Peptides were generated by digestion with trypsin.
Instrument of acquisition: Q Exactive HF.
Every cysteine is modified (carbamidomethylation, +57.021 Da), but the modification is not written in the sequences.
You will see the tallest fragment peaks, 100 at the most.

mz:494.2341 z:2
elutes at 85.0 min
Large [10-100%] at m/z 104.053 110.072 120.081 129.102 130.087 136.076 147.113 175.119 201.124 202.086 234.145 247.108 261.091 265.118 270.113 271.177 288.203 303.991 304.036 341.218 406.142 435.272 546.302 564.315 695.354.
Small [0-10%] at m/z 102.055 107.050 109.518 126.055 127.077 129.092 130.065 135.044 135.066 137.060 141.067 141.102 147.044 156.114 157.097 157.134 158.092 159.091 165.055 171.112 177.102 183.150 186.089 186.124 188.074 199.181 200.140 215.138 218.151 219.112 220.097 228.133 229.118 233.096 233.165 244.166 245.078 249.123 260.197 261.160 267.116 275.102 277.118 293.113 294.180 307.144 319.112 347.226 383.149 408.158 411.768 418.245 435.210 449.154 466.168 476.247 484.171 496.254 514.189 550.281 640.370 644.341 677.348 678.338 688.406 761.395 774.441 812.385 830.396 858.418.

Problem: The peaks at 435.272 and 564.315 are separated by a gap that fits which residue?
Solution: The gap equals 129.043 and corresponds to glutamate (E), which has a residue mass of 129.043.

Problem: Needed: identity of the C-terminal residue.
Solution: Arginine, symbol R.

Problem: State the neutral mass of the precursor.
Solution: The expression (m/z − 1.00728) × 2 evaluates to 986.454 Da.

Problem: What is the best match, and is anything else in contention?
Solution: EYMEFLR 99%

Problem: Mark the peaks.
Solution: 564.315 -> y(4) | 695.354 -> y(5) | 435.272 -> y(3) | 175.119 -> y(1) | 265.118 -> a(2) | 136.076 -> Y immonium | 120.081 -> F immonium | 104.053 -> M immonium | 288.203 -> y(2) | 546.302 -> y(4)-H2O | 261.091 -> int. ME | 271.177 -> y(2)-NH3 | 406.142 -> b(3)-H2O | 418.245 -> y(3)-NH3 | 102.055 -> a(1) | 233.096 -> int. ME-CO | 158.092 -> y(1)-NH3 | 277.118 -> int. EF | 233.165 -> int. FL-CO | 408.158 -> int. MEF | 293.113 -> b(2) | 275.102 -> b(2)-H2O | 677.348 -> y(5)-H2O | 858.418 -> y(6) | 249.123 -> int. EF-CO | 261.160 -> int. FL

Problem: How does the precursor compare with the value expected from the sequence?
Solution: Compared with the calculated m/z (494.2339), the error amounts to +0.5 ppm.